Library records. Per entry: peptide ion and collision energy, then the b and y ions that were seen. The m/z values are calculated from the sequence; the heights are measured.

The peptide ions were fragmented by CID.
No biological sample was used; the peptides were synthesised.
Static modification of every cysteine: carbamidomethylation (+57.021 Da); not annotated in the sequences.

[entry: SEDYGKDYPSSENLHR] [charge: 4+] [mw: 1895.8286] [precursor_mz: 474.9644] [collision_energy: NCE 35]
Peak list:
175.119/11 y1,
213.135/3 y3^2+,
217.082/88 b2,
223.454/1 y5^3+,
252.465/1 y6^3+,
270.156/11 y4^2+,
281.475/1 y7^3+,
312.178/20 y2,
313.826/109 y8^3+,
332.109/31 b3,
334.677/7 y5^2+,
340.648/6 b6^2+,
368.181/6 y9^3+,
378.193/17 y6^2+,
406.523/1 y10^3+,
421.709/61 y7^2+,
425.262/9 y3,
449.221/7 y11^3+,
468.229/71 y12^3+,
470.236/28 y8^2+,
479.693/1 b8^2+,
495.172/4 b4,
522.583/174 y13^3+,
528.219/5 b9^2+,
539.305/18 y4,
551.767/24 y9^2+,
552.194/24 b5,
560.925/999 y14^3+,
571.735/4 b10^2+,
574.913/3 b15^3+,
603.939/45 y15^3+,
609.281/16 y10^2+,
615.251/8 b11^2+,
668.347/6 y5,
673.328/3 y11^2+,
679.773/2 b12^2+,
680.289/8 b6,
701.839/10 y12^2+,
736.794/4 b13^2+,
755.379/19 y6,
783.371/2 y13^2+,
793.336/2 b14^2+,
795.316/17 b7,
840.884/1 y14^2+,
842.411/8 y7,
939.464/1 y8,
958.379/23 b8,
1142.464/1 b10
END

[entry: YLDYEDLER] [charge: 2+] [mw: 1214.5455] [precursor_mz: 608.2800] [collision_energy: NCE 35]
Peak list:
175.119/5 y1,
277.155/185 b2,
304.162/22 y2,
331.161/1 y5^2+,
392.182/140 b3,
412.693/2 y6^2+,
417.246/37 y3,
470.206/5 y7^2+,
532.273/113 y4,
555.245/37 b4,
661.315/182 y5,
684.288/42 b5,
799.314/22 b6,
824.378/229 y6,
912.399/14 b7,
939.405/999 y7,
1041.441/21 b8,
1052.490/43 y8
END

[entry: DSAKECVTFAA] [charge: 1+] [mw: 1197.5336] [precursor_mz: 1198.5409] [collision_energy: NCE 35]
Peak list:
402.198/14 b4,
409.208/4 y4,
508.277/8 y5,
531.241/87 b5,
668.307/20 y6,
691.272/83 b6,
790.340/346 b7,
797.350/14 y7,
891.388/200 b8,
925.445/86 y8,
996.482/53 y9,
1038.456/791 b9,
1083.514/179 y10,
1109.493/999 b10
END

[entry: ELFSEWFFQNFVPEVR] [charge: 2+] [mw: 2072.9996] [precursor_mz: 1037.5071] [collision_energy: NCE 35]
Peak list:
390.202/16 b3,
403.230/2 y3,
477.234/4 b4,
500.283/999 y4,
568.298/2 y9^2+,
599.351/141 y5,
606.277/11 b5,
746.420/35 y6,
792.356/34 b6,
860.462/175 y7,
916.444/24 y14^2+,
939.425/49 b7,
972.986/48 y15^2+,
988.521/56 y8,
1086.493/32 b8,
1135.589/76 y9,
1214.552/45 b9,
1282.658/67 y10,
1328.595/53 b10,
1468.737/49 y11,
1475.663/88 b11,
1574.731/574 b12,
1671.784/11 b13,
1684.812/9 y13,
1800.827/14 b14,
1831.880/40 y14,
1899.895/51 b15
END

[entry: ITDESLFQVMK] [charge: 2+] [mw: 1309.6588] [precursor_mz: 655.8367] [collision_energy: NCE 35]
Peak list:
215.139/139 b2,
278.153/186 y2,
330.166/79 b3,
377.222/267 y3,
383.220/8 y6^2+,
459.209/167 b4,
491.257/14 y8^2+,
505.280/342 y4,
546.241/121 b5,
548.771/62 y9^2+,
599.295/86 y10^2+,
652.349/1 y5,
659.325/11 b6,
765.433/298 y6,
806.393/127 b7,
852.465/559 y7,
934.452/128 b8,
981.507/201 y8,
1033.520/202 b9,
1096.534/999 y9,
1164.561/194 b10,
1197.582/196 y10
END

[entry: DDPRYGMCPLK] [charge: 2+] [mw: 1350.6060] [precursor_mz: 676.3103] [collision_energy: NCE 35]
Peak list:
231.061/1 b2,
260.197/3 y2,
324.143/2 b5^2+,
328.114/2 b3,
353.175/2 y6^2+,
357.250/7 y3,
498.189/5 b8^2+,
517.280/10 y4,
546.716/4 b9^2+,
561.283/999 y9^2+,
603.258/18 b10^2+,
618.797/24 y10^2+,
648.321/34 y5,
705.342/2 y6,
835.340/33 b7,
868.406/4 y7,
995.371/5 b8,
1024.507/2 y8,
1092.424/3 b9,
1205.508/5 b10
END